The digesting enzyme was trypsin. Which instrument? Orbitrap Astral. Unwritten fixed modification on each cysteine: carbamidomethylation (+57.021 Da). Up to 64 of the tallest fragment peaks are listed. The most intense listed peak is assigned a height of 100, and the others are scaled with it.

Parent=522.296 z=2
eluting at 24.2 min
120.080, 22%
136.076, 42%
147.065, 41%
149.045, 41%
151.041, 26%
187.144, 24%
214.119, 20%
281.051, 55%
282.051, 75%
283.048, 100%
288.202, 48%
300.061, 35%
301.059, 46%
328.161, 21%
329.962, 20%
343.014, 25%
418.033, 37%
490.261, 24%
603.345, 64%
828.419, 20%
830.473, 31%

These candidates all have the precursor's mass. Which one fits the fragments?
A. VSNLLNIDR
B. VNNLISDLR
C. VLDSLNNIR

Candidate B, VNNLISDLR. Matched b and y ions stand at 0 for A, 6 for B and 1 for C.

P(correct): 99%
Identified fragments:
  214.12 b2+
  288.20 y2+
  328.16 b3+
  490.26 y4+
  603.35 y5+
  830.47 y7+